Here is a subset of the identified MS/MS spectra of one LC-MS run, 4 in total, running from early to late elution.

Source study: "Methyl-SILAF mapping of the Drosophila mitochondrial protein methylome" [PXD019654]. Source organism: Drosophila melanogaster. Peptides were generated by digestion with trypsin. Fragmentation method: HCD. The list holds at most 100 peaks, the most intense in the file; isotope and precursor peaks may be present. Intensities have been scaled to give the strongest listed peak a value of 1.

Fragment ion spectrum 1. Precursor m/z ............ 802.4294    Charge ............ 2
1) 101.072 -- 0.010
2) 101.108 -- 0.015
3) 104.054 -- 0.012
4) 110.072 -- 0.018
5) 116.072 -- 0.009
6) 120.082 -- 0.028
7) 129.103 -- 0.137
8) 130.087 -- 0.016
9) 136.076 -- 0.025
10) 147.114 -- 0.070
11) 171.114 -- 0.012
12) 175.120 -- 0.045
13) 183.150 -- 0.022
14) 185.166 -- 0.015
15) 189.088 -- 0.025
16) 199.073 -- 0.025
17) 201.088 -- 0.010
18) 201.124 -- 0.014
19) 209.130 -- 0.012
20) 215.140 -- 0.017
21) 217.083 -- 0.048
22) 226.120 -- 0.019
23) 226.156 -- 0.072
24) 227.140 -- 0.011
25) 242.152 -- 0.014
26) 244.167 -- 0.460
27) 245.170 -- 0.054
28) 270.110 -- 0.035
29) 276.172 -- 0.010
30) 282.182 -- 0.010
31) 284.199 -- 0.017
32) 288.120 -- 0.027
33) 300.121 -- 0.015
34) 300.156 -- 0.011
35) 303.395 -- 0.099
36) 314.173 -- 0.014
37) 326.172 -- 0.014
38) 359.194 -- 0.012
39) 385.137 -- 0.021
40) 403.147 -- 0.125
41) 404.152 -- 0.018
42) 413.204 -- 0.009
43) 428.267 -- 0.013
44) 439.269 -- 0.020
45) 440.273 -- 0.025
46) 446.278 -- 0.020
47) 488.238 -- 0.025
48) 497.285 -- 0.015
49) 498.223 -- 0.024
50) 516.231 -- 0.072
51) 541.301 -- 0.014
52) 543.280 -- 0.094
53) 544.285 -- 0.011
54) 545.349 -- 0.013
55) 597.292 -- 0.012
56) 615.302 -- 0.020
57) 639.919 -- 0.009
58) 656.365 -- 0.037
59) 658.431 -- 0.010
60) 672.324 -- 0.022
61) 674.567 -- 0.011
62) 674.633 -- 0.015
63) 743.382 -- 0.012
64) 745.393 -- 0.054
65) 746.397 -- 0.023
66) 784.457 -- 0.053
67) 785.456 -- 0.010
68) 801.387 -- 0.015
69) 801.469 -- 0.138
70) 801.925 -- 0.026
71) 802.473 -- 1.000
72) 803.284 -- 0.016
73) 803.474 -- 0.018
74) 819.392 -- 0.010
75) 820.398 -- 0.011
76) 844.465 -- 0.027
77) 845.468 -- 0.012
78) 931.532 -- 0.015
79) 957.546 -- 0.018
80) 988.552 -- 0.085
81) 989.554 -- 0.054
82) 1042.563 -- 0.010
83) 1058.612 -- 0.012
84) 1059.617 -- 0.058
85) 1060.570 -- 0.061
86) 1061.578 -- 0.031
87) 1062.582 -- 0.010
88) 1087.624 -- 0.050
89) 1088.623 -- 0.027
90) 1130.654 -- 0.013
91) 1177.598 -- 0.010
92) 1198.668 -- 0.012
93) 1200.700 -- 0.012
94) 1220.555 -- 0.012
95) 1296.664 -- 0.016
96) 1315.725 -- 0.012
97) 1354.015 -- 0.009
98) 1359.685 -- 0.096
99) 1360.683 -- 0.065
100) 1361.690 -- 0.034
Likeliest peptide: DTADLVGFKLPSDPK picked at isotope +1, probability 99%
Explained intensity: 53%
Ions assigned: 147.114 [y1], 244.167 [y2], 359.194 [y3], 543.280 [y5], 656.365 [y6], 784.457 [y7], 931.532 [y8], 988.552 [y9], 1087.624 [y10], 1200.700 [y11], 1315.725 [y12], 217.083 [b2], 288.120 [b3], 403.147 [b4], 516.231 [b5], 615.302 [b6], 672.324 [b7], 819.392 [b8], 1060.570 [b10], 1359.685 [b13], 129.103 [y1-H2O], 130.087 [y1-NH3], 226.156 [y2-H2O], 227.140 [y2-NH3], 199.073 [b2-H2O], 270.110 [b3-H2O], 385.137 [b4-H2O], 498.223 [b5-H2O], 597.292 [b6-H2O], 1042.563 [b10-H2O], 189.088 [a2], 488.238 [a5], 801.925 [prec^2], 276.172 [int. FK], 300.121 [int. PSD], 300.156 [int. ADL], 413.204 [int. LPSD], 446.278 [int. GFKL], 101.108 [immonium K], 120.082 [immonium F], 245.170 [y2 iso1], 404.152 [b4 iso1], 544.285 [y5 iso1], 785.456 [y7 iso1], 820.398 [b8 iso1], 989.554 [y9 iso1], 1061.578 [b10 iso1], 1062.582 [b10 iso2], 1088.623 [y10 iso1], 1360.683 [b13 iso1], 1361.690 [b13 iso2]

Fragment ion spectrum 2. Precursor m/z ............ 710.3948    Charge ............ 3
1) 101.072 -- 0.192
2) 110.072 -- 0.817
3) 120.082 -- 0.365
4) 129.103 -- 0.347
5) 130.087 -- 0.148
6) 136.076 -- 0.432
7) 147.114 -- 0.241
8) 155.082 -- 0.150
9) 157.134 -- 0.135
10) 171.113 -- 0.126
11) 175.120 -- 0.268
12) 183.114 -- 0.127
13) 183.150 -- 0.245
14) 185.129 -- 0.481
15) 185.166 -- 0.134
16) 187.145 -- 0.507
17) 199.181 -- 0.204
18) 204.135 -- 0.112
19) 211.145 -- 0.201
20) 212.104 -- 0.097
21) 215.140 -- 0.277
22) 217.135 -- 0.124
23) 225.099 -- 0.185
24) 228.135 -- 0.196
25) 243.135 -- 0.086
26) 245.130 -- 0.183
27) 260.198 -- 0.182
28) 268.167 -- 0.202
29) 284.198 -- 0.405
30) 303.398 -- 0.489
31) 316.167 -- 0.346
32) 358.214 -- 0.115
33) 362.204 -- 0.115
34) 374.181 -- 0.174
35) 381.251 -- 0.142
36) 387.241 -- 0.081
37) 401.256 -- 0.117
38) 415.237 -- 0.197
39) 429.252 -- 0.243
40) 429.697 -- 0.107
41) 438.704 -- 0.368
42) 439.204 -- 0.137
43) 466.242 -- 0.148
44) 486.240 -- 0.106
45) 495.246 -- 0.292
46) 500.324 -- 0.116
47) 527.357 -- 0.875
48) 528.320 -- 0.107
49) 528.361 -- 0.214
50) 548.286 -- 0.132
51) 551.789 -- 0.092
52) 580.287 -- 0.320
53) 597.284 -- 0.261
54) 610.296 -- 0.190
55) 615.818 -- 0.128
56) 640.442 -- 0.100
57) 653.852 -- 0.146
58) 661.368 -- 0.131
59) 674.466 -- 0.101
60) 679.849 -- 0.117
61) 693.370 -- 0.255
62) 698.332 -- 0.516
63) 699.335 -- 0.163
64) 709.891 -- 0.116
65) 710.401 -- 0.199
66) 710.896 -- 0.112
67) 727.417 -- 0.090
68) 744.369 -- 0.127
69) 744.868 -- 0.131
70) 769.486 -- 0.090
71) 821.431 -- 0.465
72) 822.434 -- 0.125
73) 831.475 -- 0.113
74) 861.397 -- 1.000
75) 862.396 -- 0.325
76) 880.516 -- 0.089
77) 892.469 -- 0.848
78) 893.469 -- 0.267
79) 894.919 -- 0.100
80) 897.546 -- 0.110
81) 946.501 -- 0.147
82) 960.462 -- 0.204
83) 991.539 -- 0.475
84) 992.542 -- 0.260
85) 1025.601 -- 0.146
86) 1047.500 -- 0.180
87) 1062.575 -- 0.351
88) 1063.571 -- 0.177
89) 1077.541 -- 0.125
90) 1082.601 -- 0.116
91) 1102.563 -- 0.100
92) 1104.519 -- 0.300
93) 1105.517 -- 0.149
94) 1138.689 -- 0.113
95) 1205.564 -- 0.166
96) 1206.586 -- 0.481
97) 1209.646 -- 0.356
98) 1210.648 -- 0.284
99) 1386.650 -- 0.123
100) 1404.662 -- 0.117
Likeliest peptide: HSGQSLHELLQQEIPGILK picked at isotope +2, probability 99%
Explained intensity: 32%
Ions assigned: 147.114 [y1], 260.198 [y2], 187.145 [y3^2], 527.357 [y5], 640.442 [y6], 769.486 [y7], 897.546 [y8], 1025.601 [y9], 1138.689 [y10], 225.099 [b2], 610.296 [b6], 374.181 [b7^2], 438.704 [b8^2], 495.246 [b9^2], 1102.563 [b10], 551.789 [b10^2], 615.818 [b11^2], 679.849 [b12^2], 744.369 [b13^2], 129.103 [y1-H2O], 130.087 [y1-NH3], 880.516 [y8-NH3], 429.697 [b8-H2O^2], 486.240 [b9-H2O^2], 268.167 [int. IPG], 284.198 [int. GIL], 381.251 [int. IPGI], 466.242 [int. QSLH], 101.072 [immonium Q], 110.072 [immonium H], 439.204 [b8^2 iso1], 528.361 [y5 iso1], 744.868 [b13^2 iso1]

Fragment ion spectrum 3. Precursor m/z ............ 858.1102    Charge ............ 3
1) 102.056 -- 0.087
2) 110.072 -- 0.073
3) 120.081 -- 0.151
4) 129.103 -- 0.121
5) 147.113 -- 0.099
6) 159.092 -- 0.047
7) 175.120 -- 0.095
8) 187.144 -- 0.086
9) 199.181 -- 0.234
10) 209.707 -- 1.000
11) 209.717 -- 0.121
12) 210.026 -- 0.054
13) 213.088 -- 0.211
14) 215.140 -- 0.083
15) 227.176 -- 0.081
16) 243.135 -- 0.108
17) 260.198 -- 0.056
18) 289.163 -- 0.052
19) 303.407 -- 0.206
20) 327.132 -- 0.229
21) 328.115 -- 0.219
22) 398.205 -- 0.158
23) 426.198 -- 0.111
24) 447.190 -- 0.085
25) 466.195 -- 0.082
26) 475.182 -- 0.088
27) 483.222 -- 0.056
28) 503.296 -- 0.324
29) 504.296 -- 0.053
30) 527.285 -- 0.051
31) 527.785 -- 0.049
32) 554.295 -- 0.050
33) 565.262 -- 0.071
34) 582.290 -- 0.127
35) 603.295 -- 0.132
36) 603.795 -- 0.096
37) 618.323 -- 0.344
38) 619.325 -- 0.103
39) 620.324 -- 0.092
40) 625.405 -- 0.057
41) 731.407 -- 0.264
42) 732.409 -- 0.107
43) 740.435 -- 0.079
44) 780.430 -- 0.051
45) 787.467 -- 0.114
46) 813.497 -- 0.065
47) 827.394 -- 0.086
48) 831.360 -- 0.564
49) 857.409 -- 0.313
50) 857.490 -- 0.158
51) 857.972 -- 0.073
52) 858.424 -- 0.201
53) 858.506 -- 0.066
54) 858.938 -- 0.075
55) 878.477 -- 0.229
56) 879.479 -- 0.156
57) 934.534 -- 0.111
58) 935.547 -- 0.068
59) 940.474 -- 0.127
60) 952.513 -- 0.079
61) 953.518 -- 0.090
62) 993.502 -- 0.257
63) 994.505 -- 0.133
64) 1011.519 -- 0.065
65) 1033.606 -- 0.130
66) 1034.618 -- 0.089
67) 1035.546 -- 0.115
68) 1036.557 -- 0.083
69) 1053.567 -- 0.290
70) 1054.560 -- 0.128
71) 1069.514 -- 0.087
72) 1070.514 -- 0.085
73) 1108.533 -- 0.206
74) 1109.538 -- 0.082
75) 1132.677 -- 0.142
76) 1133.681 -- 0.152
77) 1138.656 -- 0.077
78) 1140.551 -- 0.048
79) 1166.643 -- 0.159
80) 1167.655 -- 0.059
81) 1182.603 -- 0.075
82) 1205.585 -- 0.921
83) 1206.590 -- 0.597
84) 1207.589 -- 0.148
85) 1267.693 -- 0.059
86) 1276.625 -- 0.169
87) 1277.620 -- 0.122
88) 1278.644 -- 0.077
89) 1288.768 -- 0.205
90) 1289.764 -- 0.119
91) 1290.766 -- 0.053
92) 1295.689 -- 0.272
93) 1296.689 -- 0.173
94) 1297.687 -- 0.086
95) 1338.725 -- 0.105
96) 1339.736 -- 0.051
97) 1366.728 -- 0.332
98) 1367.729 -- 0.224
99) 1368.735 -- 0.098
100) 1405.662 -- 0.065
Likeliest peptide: ILELRDPDTLEAPDDFIDTINR picked at isotope +1, probability 99%
Explained intensity: 57%
Ions assigned: 175.120 [y1], 289.163 [y2], 503.296 [y4], 618.323 [y5], 731.407 [y6], 878.477 [y7], 993.502 [y8], 1108.533 [y9], 1205.585 [y10], 603.295 [y10^2], 1276.625 [y11], 1405.662 [y12], 227.176 [b2], 625.405 [b5], 740.435 [b6], 952.513 [b8], 1053.567 [b9], 527.285 [b9^2], 1166.643 [b10], 1295.689 [b11], 1366.728 [b12], 1035.546 [b9-H2O], 199.181 [a2], 1138.656 [a10], 1267.693 [a11], 1338.725 [a12], 187.144 [int. TL-CO], 213.088 [int. DP], 215.140 [int. TL], 243.135 [int. LE], 328.115 [int. DPD], 475.182 [int. PDDF], 102.056 [immonium E], 120.081 [immonium F], 504.296 [y4 iso1], 527.785 [b9^2 iso1], 603.795 [y10^2 iso1], 619.325 [y5 iso1], 732.409 [y6 iso1], 879.479 [y7 iso1], 953.518 [b8 iso1], 994.505 [y8 iso1], 1036.557 [b9-H2O iso1], 1109.538 [y9 iso1], 1167.655 [b10 iso1], 1206.590 [y10 iso1], 1207.589 [y10 iso2], 1277.620 [y11 iso1], 1296.689 [b11 iso1], 1297.687 [b11 iso2], 1339.736 [a12 iso1], 1367.729 [b12 iso1], 1368.735 [b12 iso2]

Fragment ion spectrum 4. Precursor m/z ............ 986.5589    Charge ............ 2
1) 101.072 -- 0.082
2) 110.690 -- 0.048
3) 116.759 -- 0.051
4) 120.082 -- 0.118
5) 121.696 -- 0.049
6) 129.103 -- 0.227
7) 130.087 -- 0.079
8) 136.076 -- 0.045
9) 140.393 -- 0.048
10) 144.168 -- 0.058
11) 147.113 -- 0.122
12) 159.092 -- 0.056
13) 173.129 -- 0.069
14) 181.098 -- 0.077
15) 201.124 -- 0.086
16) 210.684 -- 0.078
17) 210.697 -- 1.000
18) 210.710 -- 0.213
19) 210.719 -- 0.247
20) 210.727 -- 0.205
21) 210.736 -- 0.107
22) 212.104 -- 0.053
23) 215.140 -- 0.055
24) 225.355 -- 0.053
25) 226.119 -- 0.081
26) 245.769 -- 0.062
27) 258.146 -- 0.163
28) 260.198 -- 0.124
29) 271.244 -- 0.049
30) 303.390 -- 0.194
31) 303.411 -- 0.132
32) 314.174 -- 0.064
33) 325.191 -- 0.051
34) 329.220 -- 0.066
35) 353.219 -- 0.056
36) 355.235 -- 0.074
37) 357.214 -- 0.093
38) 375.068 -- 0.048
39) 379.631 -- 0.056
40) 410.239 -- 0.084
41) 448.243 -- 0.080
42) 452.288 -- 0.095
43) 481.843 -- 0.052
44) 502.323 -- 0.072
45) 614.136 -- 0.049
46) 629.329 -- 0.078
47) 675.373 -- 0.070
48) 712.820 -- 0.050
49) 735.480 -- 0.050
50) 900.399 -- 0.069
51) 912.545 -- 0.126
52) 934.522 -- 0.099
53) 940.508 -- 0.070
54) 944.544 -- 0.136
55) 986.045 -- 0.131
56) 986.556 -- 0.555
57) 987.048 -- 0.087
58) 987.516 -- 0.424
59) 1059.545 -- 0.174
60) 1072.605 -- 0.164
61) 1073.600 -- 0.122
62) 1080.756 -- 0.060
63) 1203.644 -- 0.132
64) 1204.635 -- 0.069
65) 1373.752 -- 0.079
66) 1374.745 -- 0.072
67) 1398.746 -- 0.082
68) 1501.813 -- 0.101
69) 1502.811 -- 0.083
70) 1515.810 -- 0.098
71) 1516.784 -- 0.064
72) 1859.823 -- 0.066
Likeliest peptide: TVGVLGAGLMGAGIVQVSVDK picked at isotope +1, probability 99%
Explained intensity: 26%
Ions assigned: 147.113 [y1], 448.243 [y4], 675.373 [y6], 944.544 [y9], 1072.605 [y11], 1203.644 [y12], 1373.752 [y14], 1501.813 [y16], 201.124 [b2], 258.146 [b3], 357.214 [b4], 129.103 [y1-H2O], 130.087 [y1-NH3], 452.288 [b5-H2O], 173.129 [a2], 329.220 [a4], 101.072 [immonium Q], 1073.600 [y11 iso1], 1374.745 [y14 iso1], 1502.811 [y16 iso1]